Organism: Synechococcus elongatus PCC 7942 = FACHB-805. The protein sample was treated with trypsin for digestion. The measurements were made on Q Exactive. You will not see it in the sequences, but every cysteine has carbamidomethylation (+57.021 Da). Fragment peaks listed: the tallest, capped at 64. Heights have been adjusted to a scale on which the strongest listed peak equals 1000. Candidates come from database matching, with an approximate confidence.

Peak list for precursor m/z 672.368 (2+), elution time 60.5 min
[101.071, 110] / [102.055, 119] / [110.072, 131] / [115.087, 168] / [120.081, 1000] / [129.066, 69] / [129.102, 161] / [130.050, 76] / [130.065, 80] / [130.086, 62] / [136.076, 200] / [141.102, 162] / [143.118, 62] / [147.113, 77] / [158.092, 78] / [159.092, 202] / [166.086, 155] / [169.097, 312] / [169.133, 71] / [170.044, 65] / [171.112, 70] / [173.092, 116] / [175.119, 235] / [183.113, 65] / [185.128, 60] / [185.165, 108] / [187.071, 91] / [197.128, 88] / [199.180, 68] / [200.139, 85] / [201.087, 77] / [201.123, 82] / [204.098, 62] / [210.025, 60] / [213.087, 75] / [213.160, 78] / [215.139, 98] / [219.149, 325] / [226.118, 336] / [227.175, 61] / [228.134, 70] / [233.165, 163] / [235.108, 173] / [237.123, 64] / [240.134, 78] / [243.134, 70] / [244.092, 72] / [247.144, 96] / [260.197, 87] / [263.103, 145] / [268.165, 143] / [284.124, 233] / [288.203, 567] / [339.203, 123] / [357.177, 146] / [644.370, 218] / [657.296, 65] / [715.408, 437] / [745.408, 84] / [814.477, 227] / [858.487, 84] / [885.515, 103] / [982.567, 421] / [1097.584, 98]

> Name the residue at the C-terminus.
Residue: arginine (R).

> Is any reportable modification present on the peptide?
The answer is no.

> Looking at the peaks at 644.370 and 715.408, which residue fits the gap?
Between the peaks lies a gap of 71.038, matching alanine (A), for which the residue mass is 71.037.

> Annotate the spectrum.
y1 +R = 175.119, y2 +L = 288.203, y6 = 644.370, y7 +A = 715.408, y8 +V = 814.477, y9 +A = 885.515, y10 +P = 982.567, y11 +D = 1097.584, b2 +VF = 247.144, y1-NH3 = 158.092, a2 = 219.149, internal-VAG = 228.134, internal-PAV = 268.165, internal-DPA = 284.124, internal-PAVA = 339.203, internal-GLAD = 357.177, immonium F = 120.081

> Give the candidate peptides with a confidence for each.
VFDPAVAGLADLR [very strong, 99%]

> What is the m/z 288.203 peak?
Ion: y2. m/z: 288.203. Corresponds to the last 2 residues (LR), charge 1+.

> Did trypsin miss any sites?
No missed cleavages.

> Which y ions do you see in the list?
y1, y2, y6, y7, y8, y9, y10 and y11.